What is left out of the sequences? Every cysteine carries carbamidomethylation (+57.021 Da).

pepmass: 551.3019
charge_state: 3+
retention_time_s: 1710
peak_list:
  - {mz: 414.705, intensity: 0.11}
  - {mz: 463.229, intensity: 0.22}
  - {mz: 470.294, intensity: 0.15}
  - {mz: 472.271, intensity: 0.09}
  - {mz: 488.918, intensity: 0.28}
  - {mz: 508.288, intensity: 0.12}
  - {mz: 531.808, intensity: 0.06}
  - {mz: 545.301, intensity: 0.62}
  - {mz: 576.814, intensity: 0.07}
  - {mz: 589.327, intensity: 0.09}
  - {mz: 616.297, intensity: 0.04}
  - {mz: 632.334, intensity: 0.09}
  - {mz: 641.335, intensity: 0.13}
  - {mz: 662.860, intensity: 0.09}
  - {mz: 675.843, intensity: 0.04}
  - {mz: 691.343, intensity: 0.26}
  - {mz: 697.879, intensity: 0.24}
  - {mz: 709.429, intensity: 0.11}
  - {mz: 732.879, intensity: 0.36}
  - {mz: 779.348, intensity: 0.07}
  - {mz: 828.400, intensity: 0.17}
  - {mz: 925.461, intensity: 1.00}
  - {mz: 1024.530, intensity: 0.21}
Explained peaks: 691.343 -> y5 | 828.400 -> y6 | 414.705 -> y6++ | 925.461 -> y7 | 463.229 -> y7++ | 1024.530 -> y8 | 576.814 -> y9++ | 641.335 -> y10++ | 697.879 -> y11++ | 508.288 -> y12+++ | 632.334 -> y10-H2O++ | 709.429 -> b6-H2O | 472.271 -> b8-H2O++ | 589.327 -> b10-H2O++ | 662.860 -> b11-H2O++ | 545.301 -> p-H2O+++ | 779.348 -> int(PHFSFY)
Match: EKIEKVPHFSFYK
Est. probability: 0.99
PTMs: none | Formula: C80H118N18O20 | Calculated monoisotopic mass: 1650.8770 Da | Mass error: +4.2 ppm | Explained intensity: 80% | Bonds covered: 8 of 12 | Observed mass: 1650.884 Da | Order not shown by the fragments: F9-K13

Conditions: organism=Arabidopsis thaliana. Recorded for this sample: strain: Col-0; time: 2.5 weeks growth; medium: soil, 16 hour photoperiod. Protease for the digest: trypsin. Mass spectrometer used: Q Exactive.